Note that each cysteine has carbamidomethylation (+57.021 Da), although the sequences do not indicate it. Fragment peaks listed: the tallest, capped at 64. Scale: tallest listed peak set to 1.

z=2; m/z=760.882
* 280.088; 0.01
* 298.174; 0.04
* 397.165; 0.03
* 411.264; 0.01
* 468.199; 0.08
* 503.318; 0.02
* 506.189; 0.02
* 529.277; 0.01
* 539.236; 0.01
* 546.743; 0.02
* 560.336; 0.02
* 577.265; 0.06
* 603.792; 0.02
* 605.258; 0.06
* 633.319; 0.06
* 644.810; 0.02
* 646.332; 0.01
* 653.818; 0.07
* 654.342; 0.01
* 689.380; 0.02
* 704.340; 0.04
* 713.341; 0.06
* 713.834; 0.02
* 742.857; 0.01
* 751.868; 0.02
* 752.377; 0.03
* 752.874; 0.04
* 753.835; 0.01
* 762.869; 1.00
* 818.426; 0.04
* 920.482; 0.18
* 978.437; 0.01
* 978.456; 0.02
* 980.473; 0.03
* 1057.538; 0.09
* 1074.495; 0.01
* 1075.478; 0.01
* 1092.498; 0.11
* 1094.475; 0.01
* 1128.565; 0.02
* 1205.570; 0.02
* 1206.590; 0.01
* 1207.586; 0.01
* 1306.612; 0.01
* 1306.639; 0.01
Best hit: LTTINCEEGDKLK
Est. probability: 0.99
Elemental formula: C63H109N17O24S
Monoisotopic mass: 1519.7552 Da
Explained intensity: 22%
Bond coverage: 9 of 12
Neutral mass: 1519.749 Da
Peak annotations:
298.174	b3-H2O
411.264	b4-H2O
503.318	y4
560.336	y5
644.810	y11-H2O++
653.818	y11++
689.380	y6
704.340	y12++
751.868	precursor-H2O++
752.377	precursor-NH3++
752.874	precursor-NH3++ M+1
818.426	y7
978.456	y8
1074.495	y9-H2O
1075.478	y9-NH3
1092.498	y9
1205.570	y10
1306.639	y11

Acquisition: Material from Homo sapiens was analysed. Proteomic and phosphoproteomic profiling of esophagogastric junction adenocarcinoma tumors and paired normal adjacent tissues from patients. The design supports tumor versus normal adjacent tissue comparisons and comparison of proteomic subtypes among tumors. Sample conditions: material: esophagogastric junction tissue. Proteolytic enzyme: trypsin. Instrument for these spectra: autoflex.